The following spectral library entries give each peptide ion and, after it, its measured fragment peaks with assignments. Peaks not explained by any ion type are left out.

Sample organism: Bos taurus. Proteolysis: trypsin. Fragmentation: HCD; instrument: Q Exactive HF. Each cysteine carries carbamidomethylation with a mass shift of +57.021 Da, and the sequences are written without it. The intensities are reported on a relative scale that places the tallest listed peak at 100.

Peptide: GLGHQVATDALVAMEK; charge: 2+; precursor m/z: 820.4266
147.112  65 [y1]; 171.113  16 [b2]; 228.134  19 [b3]; 258.145  33 [y2-H2O]; 276.156  36 [y2]
337.200  56 [a4]; 365.194  67 [b4]; 407.197  47 [y3]; 436.231  78 [int LGHQ]; 478.235  81 [y4]
493.253  79 [b5]; 577.298  39 [y5]; 592.322  75 [b6]; 663.367  24 [b7]; 706.858  47 [y13^2]
761.417  28 [y7]; 811.915  21 [precursor-NH3^2]; 861.411  52 [b9-H2O]; 933.458  55 [b10-NH3]; 950.452  29 [b10]
1048.531  100 [y10]; 1063.542  26 [b11]; 1147.606  95 [y11]; 1162.619  22 [b12]
Confidence in the match: 0.99